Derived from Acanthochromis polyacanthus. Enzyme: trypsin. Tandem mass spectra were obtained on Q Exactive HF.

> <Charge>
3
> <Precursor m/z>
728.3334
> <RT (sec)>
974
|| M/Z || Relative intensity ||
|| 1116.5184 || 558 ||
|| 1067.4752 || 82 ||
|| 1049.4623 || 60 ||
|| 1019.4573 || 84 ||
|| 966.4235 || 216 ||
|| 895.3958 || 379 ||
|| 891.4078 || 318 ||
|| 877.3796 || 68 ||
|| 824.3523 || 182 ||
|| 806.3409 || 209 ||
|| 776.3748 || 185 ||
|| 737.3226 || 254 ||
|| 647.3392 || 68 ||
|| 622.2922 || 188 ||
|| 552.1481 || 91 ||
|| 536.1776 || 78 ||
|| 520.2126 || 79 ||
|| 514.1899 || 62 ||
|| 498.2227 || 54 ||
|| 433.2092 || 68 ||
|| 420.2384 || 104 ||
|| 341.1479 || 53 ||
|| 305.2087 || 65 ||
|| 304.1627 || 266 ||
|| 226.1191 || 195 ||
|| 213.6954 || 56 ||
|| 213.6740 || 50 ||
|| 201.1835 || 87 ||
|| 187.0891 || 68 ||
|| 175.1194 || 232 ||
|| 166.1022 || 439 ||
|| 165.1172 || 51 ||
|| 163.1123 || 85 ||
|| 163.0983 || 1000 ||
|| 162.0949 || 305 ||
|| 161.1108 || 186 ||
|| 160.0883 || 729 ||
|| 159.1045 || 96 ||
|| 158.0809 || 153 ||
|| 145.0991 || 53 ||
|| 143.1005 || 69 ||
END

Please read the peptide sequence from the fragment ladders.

The 3+ precursor ion, m/z 728.3334, has neutral mass 2181.978 Da.

y series, read from the C-terminus, beginning at water plus a proton (19.018):
y1 175.1194: +156.1016 = R
y2 304.1627: +129.0433 = E
y3 433.2092: +129.0465 = E
y5 647.3392: +214.1300 = a mass that would fit L/I + T
y6 776.3748: +129.0356 = E
y7 891.4078: +115.0330 = D
y8 1019.4573: +128.0495 = Q
y9 1116.5184: +97.0611 = P
What remains between the final y ion and the whole peptide (MH+)? 1066.47 = an unread stretch

The b series goes from the N-terminus, and its starting value is a proton (1.007):
b1 420.2384: +419.2311 = D with the terminal +304.21
b3 622.2922: +202.0538 = a mass that would fit D + S
b4 737.3226: +115.0304 = D
b5 824.3523: +87.0297 = S
b6 895.3958: +71.0435 = A
b7 966.4235: +71.0277 = A
b8 1067.4752: +101.0517 = T

Together the steps give (itraq8)-D[202.0538 Da]DSAATPQDE[214.1300 Da]EER, with each open stretch written as its mass.

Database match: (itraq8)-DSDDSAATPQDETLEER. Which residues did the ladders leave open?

SD weighs 202.059, for the gap of 202.0538.
TL weighs 214.132, for the gap of 214.1300.
Calculated mass 2181.982 Da; observed 2181.978 Da.

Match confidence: secure, 99%
Peak labels: y1 175.12; y2 304.16; y3 433.21; y5 647.34; y6 776.37; y7 891.41; y8 1019.46; y9 1116.52; b1 420.24; b3 622.29; b4 737.32; b5 824.35; b6 895.40; b7 966.42; b8 1067.48; b5-H2O 806.34; b6-H2O 877.38; b8-H2O 1049.46; internal-PQ 226.12